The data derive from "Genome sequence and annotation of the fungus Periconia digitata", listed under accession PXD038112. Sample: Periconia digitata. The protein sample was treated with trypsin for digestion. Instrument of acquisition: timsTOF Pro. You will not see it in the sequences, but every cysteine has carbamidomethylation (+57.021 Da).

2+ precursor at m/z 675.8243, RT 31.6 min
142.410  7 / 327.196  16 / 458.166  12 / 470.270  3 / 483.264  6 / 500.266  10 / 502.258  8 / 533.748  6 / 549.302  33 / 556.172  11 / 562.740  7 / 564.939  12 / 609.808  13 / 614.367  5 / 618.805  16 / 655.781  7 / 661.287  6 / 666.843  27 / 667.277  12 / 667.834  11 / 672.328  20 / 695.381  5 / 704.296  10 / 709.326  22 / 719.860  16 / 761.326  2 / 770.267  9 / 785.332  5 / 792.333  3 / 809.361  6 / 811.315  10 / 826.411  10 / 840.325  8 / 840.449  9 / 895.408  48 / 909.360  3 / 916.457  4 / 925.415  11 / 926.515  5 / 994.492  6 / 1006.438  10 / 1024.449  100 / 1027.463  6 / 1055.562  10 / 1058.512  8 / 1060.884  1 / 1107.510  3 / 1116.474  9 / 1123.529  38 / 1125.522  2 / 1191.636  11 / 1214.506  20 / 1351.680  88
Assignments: 549.30 y5 | 709.33 y6 +C | 895.41 y7 +W | 1024.45 y8 +E | 1123.53 y9 +V | 618.81 y10²⁺ +L | 327.20 b3 +NLV | 1006.44 y8-H2O | 609.81 y10-H2O²⁺ | 785.33 b6-NH3
Suggested sequence: NLVEWCPTGFK
Conf.: 0.99
Could also be: none close
Chemical formula: C62H91N15O17S
Theoretical neutral mass: 1349.6438 Da
Explained intensity: 40%
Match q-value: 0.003
Source protein: Tubulin alpha chain (PDIGIT_LOCUS4591, A0A9W4UB85)
Specificity: one end was not made by the enzyme
Order not shown by the fragments: P7-K11